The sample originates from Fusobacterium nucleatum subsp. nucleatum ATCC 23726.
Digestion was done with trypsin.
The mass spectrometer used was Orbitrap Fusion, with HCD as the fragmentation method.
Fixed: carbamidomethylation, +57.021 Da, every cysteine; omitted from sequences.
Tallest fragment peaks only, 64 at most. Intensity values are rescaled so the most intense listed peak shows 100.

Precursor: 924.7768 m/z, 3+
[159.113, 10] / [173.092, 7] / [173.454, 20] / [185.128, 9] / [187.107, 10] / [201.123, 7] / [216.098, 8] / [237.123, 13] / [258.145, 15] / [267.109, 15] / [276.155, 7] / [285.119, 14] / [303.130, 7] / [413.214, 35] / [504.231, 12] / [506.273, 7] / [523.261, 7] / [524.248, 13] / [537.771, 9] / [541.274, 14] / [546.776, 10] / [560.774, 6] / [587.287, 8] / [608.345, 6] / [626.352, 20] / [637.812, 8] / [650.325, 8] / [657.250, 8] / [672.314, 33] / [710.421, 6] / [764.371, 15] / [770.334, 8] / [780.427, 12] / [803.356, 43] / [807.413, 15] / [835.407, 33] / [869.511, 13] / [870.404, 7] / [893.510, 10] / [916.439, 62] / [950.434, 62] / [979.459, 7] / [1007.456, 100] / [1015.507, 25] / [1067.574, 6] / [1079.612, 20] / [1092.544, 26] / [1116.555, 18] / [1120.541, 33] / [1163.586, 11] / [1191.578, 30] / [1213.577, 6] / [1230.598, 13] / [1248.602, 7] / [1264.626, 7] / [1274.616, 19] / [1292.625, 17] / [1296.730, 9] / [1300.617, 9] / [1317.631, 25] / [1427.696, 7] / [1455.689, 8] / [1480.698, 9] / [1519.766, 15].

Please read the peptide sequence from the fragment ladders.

The neutral mass of the precursor (m/z 924.7768, 3+) is 2771.309 Da.

Beginning at water plus a proton (19.018), read the y ions from the C-terminus:
y2 276.155: +257.137 = a gap that could be E + K, or R + T
y3 413.214: +137.059 = H
y4 541.274: +128.060 = Q
y5 672.314: +131.040 = M
y6 803.356: +131.042 = M
y7 916.439: +113.083 = L/I
y8 1015.507: +99.068 = V
y9 1116.555: +101.048 = T
y10 1230.598: +114.043 = N
y11 1317.631: +87.033 = S
y12 1480.698: +163.067 = Y
Final y -> MH+: 1291.62 = a gap, left open

b series from the N-terminal end, starting value H+ (1.007):
b? 506.273: +505.266 = a gap, left open
b? 650.325: +144.052 = a gap that could be G + S
b? 764.371: +114.046 = possibly N, or G + G
b? 835.407: +71.036 = A
b? 950.434: +115.027 = possibly D
b? 1007.456: +57.022 = G
b? 1120.541: +113.085 = L/I
b? 1191.578: +71.037 = A
b? 1292.625: +101.047 = T
b? 1455.689: +163.064 = Y

Sequence with mass gaps: {505.266}{144.052}{114.046}A{115.027}GLATYSNTVLMMQH{257.137}. I and L are not distinguished.

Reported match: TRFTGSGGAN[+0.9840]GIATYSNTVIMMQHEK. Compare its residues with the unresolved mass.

The gap of 505.266 is TRFT, calculated 505.265.
The gap of 144.052 is GS, calculated 144.053.
The gap of 114.046 is GG, calculated 114.043.
The gap of 115.027 is N[+0.9840], calculated 115.027.
The gap of 257.137 is EK, calculated 257.138.
The whole peptide comes to 2771.301 Da, against 2771.309 measured.

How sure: 99%
Explained peaks:
* 173.09 = internal AT
* 185.13 = internal IA
* 201.12 = internal TV
* 216.10 = internal NT
* 258.15 = y2-H2O
* 267.11 = internal HE
* 276.16 = y2
* 285.12 = internal SNT-H2O
* 303.13 = internal SNT
* 413.21 = y3
* 504.23 = b11^2
* 506.27 = b4
* 523.26 = y4-H2O
* 524.25 = y4-NH3
* 541.27 = y4
* 560.77 = b12^2
* 587.29 = b13-H2O^2
* 637.81 = b14-H2O^2
* 650.33 = b6
* 672.31 = y5
* 764.37 = b8
* 803.36 = y6
* 807.41 = a9
* 835.41 = b9
* 870.40 = b18-H2O^2
* 916.44 = y7
* 950.43 = b10
* 979.46 = a11
* 1007.46 = b11
* 1015.51 = y8
* 1092.54 = a12
* 1116.56 = y9
* 1120.54 = b12
* 1163.59 = a13
* 1191.58 = b13
* 1213.58 = y10-NH3
* 1230.60 = y10
* 1264.63 = a14
* 1274.62 = b14-H2O
* 1292.63 = b14
* 1317.63 = y11
* 1427.70 = a15
* 1455.69 = b15
* 1480.70 = y12